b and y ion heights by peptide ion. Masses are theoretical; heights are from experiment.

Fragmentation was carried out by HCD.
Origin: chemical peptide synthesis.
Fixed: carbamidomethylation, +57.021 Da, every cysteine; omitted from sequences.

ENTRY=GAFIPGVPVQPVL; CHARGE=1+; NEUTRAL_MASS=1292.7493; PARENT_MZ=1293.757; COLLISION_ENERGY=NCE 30
# ProductMz	height	Ion
231.170	1300	y2
276.134	5600	b3
328.223	4599	y3
389.218	1800	b4
456.282	3100	y4
486.271	500	b5
543.293	700	b6
642.361	4699	b7
652.403	9999	y6
751.471	600	y7
905.545	6000	y9
966.541	1400	b10
1018.630	600	y10

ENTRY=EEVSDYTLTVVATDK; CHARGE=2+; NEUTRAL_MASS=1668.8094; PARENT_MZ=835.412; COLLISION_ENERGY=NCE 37
# ProductMz	height	Ion
147.113	1899	y1
259.092	9999	b2
262.140	2700	y2
363.187	2800	y3
434.225	5097	y4
533.293	3501	y5
632.361	1899	y6
733.409	2500	y7
846.493	2500	y8
947.541	2400	y9
1110.604	1300	y10
1225.631	700	y11
1312.663	1600	y12

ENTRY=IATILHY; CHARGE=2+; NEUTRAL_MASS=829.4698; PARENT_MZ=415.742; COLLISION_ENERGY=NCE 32
# ProductMz	height	Ion
182.081	500	y1
185.128	3100	b2
286.176	600	b3
319.140	9999	y2
399.260	200	b4
432.224	2400	y3
545.308	600	y4
646.356	2099	y5
717.393	2400	y6

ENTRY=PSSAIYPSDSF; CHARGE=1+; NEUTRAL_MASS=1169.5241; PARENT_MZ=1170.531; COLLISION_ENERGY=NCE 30
# ProductMz	height	Ion
185.092	1300	b2
272.124	1100	b3
343.161	8500	b4
456.245	6801	b5
552.230	9999	y5
619.309	3899	b6
715.293	6899	y6
716.361	600	b7

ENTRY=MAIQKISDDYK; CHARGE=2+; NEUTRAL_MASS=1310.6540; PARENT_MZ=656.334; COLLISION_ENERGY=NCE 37
# ProductMz	height	Ion
147.113	5297	y1
203.085	9901	b2
310.176	9999	y2
316.169	2800	b3
425.203	2099	y3
434.724	200	y7^2
444.228	1100	b4
498.753	200	y8^2
540.230	1400	y4
555.295	900	y9^2
572.323	500	b5
590.814	400	y10^2
627.262	5497	y5
685.407	1200	b6
740.346	5097	y6
772.439	200	b7
868.441	4599	y7
887.466	200	b8
996.500	1400	y8
1002.492	500	b9
1109.584	800	y9
1180.621	400	y10

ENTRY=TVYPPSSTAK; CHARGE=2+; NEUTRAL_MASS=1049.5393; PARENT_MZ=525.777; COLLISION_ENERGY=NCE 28
# ProductMz	height	Ion
147.113	200	y1
201.123	5000	b2
295.661	300	y6^2
344.187	3999	y7^2
364.187	800	b3
425.719	2900	y8^2
493.262	100	y5
590.314	4199	y6
687.367	9999	y7
850.430	7299	y8

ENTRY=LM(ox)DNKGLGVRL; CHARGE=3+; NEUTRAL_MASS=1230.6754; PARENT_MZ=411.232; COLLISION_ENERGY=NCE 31
# ProductMz	height	Ion
261.127	300	b2
288.203	900	y2
371.750	700	y7^2
376.154	200	b3
387.271	600	y3
428.772	1700	y8^2
444.293	8100	y4
486.285	1100	y9^2
557.377	2900	y5
559.803	3200	y10^2
614.398	9999	y6
675.313	300	b6
742.493	1100	y7
856.536	800	y8
971.563	300	y9

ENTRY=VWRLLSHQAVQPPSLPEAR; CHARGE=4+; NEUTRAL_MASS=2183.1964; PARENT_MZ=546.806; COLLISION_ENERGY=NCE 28
# ProductMz	height	Ion
175.119	200	y1
236.629	3300	y4^2
246.156	1300	y2
293.171	200	y5^2
364.542	200	b9^3
375.199	600	y3
385.214	500	y7^2
433.740	3999	y8^2
440.251	700	b11^3
446.761	100	b7^2
472.251	8398	y4
472.602	200	b12^3
510.791	1300	b8^2
533.963	100	b14^3
546.309	3300	b9^2
547.304	6401	y10^2
585.336	800	y5
595.843	4099	b10^2
659.873	9999	b11^2
668.424	300	b5
672.367	1700	y6
708.399	300	b12^2
755.456	200	b6
769.420	2400	y7
800.441	1100	b14^2
856.983	100	b15^2
866.473	500	y8
892.515	300	b7
1190.679	300	b10
1318.738	800	b11

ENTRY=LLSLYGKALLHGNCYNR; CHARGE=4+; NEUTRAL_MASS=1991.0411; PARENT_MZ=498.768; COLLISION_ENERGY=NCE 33
# ProductMz	height	Ion
175.119	2099	y1
227.175	1999	b2
289.162	800	y2
314.207	400	b3
452.225	400	y3
460.693	5297	y7^2
468.238	1100	y12^3
517.235	1700	y8^2
522.593	4399	y13^3
560.288	1999	y14^3
573.777	1200	y9^2
589.298	3701	y15^3
609.296	4299	y10^2
612.256	1600	y4
626.993	1000	y16^3
647.376	800	b6
673.343	2500	y11^2
701.854	9999	y12^2
726.299	2199	y5
839.928	1100	y14^2
846.508	1300	b8
883.444	1000	y15^2
920.379	9599	y7
1033.463	4399	y8
1146.547	1600	y9
1217.584	1300	y10

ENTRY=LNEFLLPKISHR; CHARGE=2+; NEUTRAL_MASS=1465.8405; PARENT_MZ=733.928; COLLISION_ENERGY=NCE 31
# ProductMz	height	Ion
175.119	900	y1
228.134	1700	b2
312.178	100	y2
357.177	2099	b3
369.224	500	y6^2
399.210	800	y3
425.767	200	y7^2
482.309	200	y8^2
504.245	1700	b4
512.294	400	y4
555.843	700	y9^2
617.329	1100	b5
620.364	600	y10^2
640.389	300	y5
677.385	800	y11^2
730.413	300	b6
737.442	9999	y6
850.526	3200	y7
963.610	1999	y8
1110.678	1000	y9
1239.721	600	y10

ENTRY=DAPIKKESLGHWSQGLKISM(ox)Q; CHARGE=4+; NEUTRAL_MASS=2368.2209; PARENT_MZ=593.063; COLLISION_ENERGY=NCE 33
# ProductMz	height	Ion
147.076	9999	y1
187.071	5600	b2
284.124	1200	b3
294.112	1200	y2
381.144	1000	y3
392.884	200	b11^3
397.208	200	b4
483.921	800	b13^3
588.822	4199	b11^2
622.323	1000	y5
626.007	400	b17^3
663.702	200	b18^3
681.862	600	b12^2
692.713	200	b19^3
696.042	400	y18^3
725.378	1200	b13^2
728.393	3000	y19^3
735.407	400	y6
741.725	200	b20^3
782.441	600	b7
789.407	400	b14^2
792.428	1000	y7
794.401	400	y14^2
817.918	1000	b15^2
858.922	200	y15^2
874.460	600	b16^2
920.487	200	y8
922.970	400	y16^2
938.507	200	b17^2
1007.519	600	y9

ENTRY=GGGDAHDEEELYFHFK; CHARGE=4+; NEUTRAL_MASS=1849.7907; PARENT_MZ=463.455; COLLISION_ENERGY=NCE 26
# ProductMz	height	Ion
115.050	5200	b2
147.113	800	y1
172.072	300	b3
216.124	100	y3^2
287.099	200	b4
289.658	900	y4^2
294.181	2300	y2
371.190	3401	y5^2
427.732	2500	y6^2
431.240	3000	y3
434.657	200	b9^2
492.253	600	y7^2
498.561	1000	y11^3
499.178	300	b10^2
522.240	2800	y12^3
556.774	200	y8^2
560.583	5297	y13^3
578.309	7499	y4
579.590	6498	y14^3
598.597	1700	y15^3
678.809	700	y10^2
739.264	200	b8
741.372	9999	y5
747.338	900	y11^2
782.857	400	y12^2
854.456	2199	y6
868.307	700	b9
983.499	600	y7
997.349	1899	b10
1110.433	200	b11

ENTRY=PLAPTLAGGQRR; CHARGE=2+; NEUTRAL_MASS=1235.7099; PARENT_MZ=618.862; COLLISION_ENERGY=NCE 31
# ProductMz	height	Ion
175.119	6249	y1
211.144	7499	b2
282.181	7084	b3
379.234	417	b4
478.275	9999	y9^2
513.794	8749	y10^2
570.336	2084	y11^2
573.322	833	y5
644.359	833	y6
955.543	2500	y9
1026.580	833	y10
1062.605	1250	b11